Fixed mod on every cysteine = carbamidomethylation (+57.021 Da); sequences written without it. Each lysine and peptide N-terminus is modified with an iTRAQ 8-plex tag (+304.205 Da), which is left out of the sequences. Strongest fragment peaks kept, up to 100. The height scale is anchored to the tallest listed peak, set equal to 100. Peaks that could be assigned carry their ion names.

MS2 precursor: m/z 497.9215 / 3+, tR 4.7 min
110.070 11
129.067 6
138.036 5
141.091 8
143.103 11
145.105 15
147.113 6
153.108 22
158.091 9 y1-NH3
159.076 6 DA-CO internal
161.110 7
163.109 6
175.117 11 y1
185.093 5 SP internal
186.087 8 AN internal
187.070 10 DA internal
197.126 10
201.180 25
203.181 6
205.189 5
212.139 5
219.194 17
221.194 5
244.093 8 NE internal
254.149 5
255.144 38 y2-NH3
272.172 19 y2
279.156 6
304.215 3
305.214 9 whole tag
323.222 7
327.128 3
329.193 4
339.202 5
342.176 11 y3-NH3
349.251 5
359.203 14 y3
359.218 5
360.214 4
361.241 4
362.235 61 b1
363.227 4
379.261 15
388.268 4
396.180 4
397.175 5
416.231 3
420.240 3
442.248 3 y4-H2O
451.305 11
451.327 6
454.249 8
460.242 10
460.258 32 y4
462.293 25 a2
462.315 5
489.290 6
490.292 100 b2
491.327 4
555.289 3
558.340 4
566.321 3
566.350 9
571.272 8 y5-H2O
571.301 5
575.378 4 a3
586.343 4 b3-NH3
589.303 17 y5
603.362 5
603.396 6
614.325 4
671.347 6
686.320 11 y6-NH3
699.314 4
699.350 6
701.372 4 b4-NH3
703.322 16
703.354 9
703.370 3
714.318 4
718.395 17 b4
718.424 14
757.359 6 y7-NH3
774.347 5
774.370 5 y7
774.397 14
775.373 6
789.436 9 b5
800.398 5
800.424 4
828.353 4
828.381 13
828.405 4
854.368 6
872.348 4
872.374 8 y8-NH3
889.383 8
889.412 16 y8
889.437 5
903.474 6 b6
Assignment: GQIDANETSPR (0.99)
Monoisotopic mass: 1490.7632 Da
Mass error: -13.7 ppm
Cleavages seen: 10 of 10
Observed mass: 1490.743 Da

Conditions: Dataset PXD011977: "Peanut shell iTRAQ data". Material from Arachis hypogaea was analysed. Recorded for this sample: run type: fraction series; material: shell; extract: high-pH reversed-phase peptide fraction; itraq channels: mixed treatment conditions. Digestion was done with trypsin. Acquired on TripleTOF 5600.